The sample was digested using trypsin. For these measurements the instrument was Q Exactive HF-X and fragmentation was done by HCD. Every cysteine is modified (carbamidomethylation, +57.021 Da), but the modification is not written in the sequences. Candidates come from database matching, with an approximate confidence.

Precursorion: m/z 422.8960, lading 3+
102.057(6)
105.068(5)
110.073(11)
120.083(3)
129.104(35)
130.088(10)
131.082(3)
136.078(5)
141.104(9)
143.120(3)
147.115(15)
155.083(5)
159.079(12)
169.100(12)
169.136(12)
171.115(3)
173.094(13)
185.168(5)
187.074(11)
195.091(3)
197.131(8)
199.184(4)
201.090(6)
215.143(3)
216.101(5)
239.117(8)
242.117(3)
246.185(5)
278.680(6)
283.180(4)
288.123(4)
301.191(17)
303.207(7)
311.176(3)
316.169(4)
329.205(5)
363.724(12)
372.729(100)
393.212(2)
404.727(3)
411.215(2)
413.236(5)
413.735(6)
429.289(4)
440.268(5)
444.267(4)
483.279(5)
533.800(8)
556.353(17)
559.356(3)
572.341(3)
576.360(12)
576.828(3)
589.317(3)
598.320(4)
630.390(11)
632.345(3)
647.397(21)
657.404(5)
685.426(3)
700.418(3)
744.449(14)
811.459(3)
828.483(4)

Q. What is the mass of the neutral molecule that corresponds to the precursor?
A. 1265.666 Da, the result of (m/z minus 1.00728) times 3.

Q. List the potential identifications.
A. AETHQFLHGVK
Confidence in the match: 99%

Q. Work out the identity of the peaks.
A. y(1) +K 147.115, y(2) +V 246.185, y(3) +G 303.207, y(4) +H 440.268, y(6) +FL 700.418, y(7) +Q 828.483, y(8)^2 +H 483.279, y(9)^2 +T 533.800, y(10)^2 +E 598.320, b(2) +AE 201.090, y(1)-H2O 129.104, y(1)-NH3 130.088, y(7)-NH3 811.459, y(10)-H2O^2 589.317, a(2) 173.094, imm(E) 102.057, imm(H) 110.073, imm(F) 120.083
Further peaks fit a co-eluting peptide: VPAFKPGK, charge 2, m/z 422.26; its peaks: b(2) 197.131, y(3) 301.191, y(4) 429.289, y(5) 576.360, y(6) 647.397, y(7) 744.449